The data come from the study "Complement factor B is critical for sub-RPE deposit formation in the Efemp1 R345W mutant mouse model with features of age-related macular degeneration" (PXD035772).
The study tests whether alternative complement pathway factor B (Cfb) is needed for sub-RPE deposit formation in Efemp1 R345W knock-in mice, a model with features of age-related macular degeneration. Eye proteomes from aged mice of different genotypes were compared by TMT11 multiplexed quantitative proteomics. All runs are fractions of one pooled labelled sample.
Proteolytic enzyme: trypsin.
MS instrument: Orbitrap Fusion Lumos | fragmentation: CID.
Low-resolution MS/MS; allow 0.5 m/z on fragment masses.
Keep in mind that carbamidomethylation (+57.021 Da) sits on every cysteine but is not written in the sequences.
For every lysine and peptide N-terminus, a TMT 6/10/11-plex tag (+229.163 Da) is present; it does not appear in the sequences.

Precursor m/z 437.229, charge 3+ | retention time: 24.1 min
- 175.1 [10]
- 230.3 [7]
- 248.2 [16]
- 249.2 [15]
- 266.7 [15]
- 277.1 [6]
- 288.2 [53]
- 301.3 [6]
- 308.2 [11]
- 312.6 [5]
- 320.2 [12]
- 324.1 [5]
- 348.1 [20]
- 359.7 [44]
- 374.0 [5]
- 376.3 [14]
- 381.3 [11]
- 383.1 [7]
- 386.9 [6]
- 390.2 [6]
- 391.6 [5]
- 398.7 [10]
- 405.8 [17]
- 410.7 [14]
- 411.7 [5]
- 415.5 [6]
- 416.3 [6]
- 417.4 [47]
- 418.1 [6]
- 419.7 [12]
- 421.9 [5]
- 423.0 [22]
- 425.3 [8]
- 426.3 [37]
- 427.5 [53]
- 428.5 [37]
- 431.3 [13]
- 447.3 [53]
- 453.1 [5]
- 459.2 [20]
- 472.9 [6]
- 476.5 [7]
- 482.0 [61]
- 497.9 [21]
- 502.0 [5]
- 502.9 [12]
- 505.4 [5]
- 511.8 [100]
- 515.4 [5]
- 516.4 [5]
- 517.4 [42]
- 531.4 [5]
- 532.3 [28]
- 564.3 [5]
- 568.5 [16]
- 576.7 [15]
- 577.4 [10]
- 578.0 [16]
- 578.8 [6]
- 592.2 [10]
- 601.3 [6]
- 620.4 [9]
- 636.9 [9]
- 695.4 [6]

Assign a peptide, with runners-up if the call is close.
NDRYDEIR
Confidence: firm

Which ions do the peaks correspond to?
175.1 y1, 288.2 y2, 417.4 y3, 532.3 y4, 266.7 y4++, 695.4 y5, 348.1 y5++, 426.3 y6++, 459.2 b2, 308.2 b3++, 447.3 b5++, 511.8 b6++, 568.5 b7++, 502.9 b6-H2O++

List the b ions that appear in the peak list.
b2, b3, b5, b6 and b7.

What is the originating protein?
Large ribosomal subunit protein eL8 (Rpl7a, P12970), residues 227 to 234.